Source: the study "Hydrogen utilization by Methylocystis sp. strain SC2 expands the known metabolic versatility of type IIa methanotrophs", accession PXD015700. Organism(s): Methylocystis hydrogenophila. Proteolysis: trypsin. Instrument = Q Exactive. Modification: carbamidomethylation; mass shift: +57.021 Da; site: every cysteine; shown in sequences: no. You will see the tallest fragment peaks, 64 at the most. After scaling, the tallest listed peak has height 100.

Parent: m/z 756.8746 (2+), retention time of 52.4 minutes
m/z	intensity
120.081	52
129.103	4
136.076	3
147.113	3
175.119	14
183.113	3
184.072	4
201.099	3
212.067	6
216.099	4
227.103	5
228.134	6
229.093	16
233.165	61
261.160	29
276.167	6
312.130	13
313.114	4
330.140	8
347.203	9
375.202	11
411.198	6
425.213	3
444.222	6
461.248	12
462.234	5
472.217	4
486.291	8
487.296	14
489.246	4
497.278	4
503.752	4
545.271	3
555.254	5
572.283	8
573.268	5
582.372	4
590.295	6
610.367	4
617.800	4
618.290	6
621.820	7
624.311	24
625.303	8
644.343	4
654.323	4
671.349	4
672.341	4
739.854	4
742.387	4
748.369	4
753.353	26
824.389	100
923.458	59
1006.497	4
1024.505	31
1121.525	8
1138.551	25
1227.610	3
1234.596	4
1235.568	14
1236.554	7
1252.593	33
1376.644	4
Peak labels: imm. F (120.081), imm. Y (136.076), y1 (175.119), internal NN-CO (201.099), internal NT (216.099), internal LN (228.134), internal NN (229.093), a2 (233.165), b2 (261.160), y2 (276.167), internal NNT-H2O (312.130), internal NNT (330.140), y3 (347.203), b3 (375.202), y4-NH3 (444.222), y4 (461.248), y8 2+ (462.234), b4-NH3 (472.217), b4 (489.246), y9-H2O 2+ (503.752), b5-H2O (572.283), b5-NH3 (573.268), b5 (590.295), y11-H2O 2+ (617.800), y11-NH3 2+ (618.290), y5 (624.311), b6-H2O (671.349), b6-NH3 (672.341), b7-H2O (742.387), precursor-NH3 2+ (748.369), y6 (753.353), y7 (824.389), y8 (923.458), y9-H2O (1006.497), y9 (1024.505), y10-NH3 (1121.525), y10 (1138.551), y11-NH3 (1235.568), y11 (1252.593)
Peptide candidates:
1. FLNNTVAEYNATR, probability 0.99
PTMs: none
Molecular formula: C66H101N19O22
Share of listed intensity explained: 84%
Cleavages seen: 11 of 12
Stretches of unproven order: F1-L2